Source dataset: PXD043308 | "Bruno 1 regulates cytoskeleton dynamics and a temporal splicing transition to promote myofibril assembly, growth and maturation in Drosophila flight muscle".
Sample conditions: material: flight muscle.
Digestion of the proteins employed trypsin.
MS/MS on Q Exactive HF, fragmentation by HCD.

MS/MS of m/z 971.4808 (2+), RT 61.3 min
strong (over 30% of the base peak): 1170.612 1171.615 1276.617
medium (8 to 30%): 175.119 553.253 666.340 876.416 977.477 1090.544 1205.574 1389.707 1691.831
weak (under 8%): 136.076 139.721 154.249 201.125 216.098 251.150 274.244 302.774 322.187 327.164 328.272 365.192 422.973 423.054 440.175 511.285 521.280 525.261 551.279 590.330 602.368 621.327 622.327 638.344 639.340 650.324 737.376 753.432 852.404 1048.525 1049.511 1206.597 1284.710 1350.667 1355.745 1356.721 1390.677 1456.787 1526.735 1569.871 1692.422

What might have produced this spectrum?
* MGINHLADLTPEEFAQR | secure

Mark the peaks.
- y1, 175.119
- internal-HL, 251.150
- internal-HLA, 322.187
- internal-INH, 365.192
- y4, 521.280
- b10-NH3^2+, 525.261
- b5, 553.253
- a6, 638.344
- y5, 650.324
- b6, 666.340
- b7, 737.376
- b8, 852.404
- y7, 876.416
- y8, 977.477
- b10-H2O, 1048.525
- b10-NH3, 1049.511
- y9, 1090.544
- y10, 1205.574
- y11, 1276.617
- y12, 1389.707
- y13, 1526.735

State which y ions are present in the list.
y1, y4, y5, y7, y8, y9, y10, y11, y12 and y13.